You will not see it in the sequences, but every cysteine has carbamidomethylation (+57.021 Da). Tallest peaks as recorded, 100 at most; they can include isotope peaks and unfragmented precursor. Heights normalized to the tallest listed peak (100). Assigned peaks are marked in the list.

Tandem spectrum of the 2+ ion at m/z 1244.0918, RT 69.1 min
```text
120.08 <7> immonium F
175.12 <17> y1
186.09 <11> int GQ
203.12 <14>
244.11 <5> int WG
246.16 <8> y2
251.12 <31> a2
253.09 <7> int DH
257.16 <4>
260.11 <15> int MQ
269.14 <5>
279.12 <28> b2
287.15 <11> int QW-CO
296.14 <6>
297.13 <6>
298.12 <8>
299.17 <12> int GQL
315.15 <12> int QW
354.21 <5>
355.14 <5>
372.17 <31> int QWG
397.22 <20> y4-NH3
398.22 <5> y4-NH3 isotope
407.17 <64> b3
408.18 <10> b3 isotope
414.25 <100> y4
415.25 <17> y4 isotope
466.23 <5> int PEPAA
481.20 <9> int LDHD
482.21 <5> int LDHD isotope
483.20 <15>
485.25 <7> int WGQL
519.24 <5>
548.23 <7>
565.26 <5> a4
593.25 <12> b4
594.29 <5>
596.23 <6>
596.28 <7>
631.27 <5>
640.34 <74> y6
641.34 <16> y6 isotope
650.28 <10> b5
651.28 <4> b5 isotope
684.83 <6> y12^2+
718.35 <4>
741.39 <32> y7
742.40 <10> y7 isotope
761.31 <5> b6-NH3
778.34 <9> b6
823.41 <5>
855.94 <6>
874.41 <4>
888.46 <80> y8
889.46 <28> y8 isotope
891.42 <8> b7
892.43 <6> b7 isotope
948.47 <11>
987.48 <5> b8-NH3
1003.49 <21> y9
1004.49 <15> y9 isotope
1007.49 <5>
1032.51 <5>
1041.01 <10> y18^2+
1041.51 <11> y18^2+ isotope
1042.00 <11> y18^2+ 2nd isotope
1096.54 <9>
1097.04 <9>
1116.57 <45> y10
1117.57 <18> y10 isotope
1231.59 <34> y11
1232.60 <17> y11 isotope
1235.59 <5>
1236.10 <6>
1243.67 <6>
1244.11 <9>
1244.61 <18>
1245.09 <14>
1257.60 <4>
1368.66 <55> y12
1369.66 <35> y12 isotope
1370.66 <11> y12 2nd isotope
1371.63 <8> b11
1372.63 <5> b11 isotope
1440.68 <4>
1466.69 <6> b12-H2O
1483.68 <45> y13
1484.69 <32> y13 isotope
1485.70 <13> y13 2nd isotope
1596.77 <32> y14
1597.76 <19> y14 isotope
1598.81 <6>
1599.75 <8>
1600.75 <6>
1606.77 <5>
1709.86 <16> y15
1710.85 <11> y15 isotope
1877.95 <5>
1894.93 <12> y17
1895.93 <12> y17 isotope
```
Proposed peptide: FMQWGQLLDHDLDFTPEPAAR
Confidence: very strong, 99%
Modifications: none; Formula: C113H163N29O33S; Calculated mass: 2486.1689 Da; Precursor error: +0.1 ppm; Explained intensity: 83%; Organism: Homo sapiens

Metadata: The sample originates from Homo sapiens. Recorded for this sample: clinical group: histologically normal; time: adult; material: monocytes; extract: basic reversed-phase peptide fractionation; method: basic reversed-phase fractionation, LTQ Orbitrap Elite; fraction: 03. Tandem mass spectra were obtained by HCD.